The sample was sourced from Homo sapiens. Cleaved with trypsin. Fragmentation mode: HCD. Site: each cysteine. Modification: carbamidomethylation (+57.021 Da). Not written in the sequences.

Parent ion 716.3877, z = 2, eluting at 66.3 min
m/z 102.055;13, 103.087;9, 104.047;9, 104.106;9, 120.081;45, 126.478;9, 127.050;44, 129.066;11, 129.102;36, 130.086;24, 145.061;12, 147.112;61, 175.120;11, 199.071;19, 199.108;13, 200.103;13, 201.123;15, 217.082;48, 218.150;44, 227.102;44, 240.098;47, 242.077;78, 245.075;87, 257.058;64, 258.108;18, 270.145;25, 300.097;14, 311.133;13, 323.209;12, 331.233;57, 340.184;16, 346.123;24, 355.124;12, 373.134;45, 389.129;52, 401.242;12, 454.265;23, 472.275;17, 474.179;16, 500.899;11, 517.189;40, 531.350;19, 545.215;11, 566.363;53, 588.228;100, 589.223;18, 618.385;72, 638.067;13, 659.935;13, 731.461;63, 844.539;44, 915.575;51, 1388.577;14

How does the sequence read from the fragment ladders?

The precursor at m/z 716.3877 with charge 2+ has a neutral mass of 1430.761 Da.

y series, read from the C-terminus, beginning at water plus a proton (19.018):
y1 147.112: +128.094 = K
y2 218.150: +71.038 = A
y3 331.233: +113.083 = L/I
y5 531.350: +200.117 = a gap, perhaps L/I + S, or T + V
y6 618.385: +87.035 = S
y7 731.461: +113.076 = L/I
y9 915.575: +184.114 = a gap, perhaps A + L/I
MH+ exceeds the last y ion by 516.19, corresponding to an unread stretch

b series, N-terminal residue first, counted from a proton (1.007):
b? 145.061: +144.054 = a gap, perhaps G + S
b? 389.129: +244.068 = a gap, perhaps D + E
b? 517.189: +128.060 = Q
b? 588.228: +71.039 = A

Joining the ladders at b 588.228 and y 731.461: 113.09 = L/I

Putting the steps together: <144.054><244.068>QALLS<200.117>LAK. This is not a full sequence. L is written for L/I.

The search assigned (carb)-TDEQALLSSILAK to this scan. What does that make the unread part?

The gap of 144.054 is (carb)-T, calculated 144.053.
The gap of 244.068 is DE, calculated 244.070.
The gap of 200.117 is SI, calculated 200.116.
Its calculated mass is 1430.762 Da, and the precursor gives 1430.761.

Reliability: confident, 99%
Matched peaks: 147.11 y1 | 218.15 y2 | 331.23 y3 | 531.35 y5 | 618.39 y6 | 731.46 y7 | 915.58 y9 | 145.06 b1 | 389.13 b3 | 517.19 b4 | 588.23 b5 | 129.10 y1-18 | 130.09 y1-17 | 201.12 y2-17 | 242.08 b2-18 | 200.10 internal QA | 217.08 internal DE-28 | 240.10 internal EQ-18 | 245.08 internal DE | 258.11 internal EQ | 355.12 internal DEQ-18 | 373.13 internal DEQ | 102.06 imm E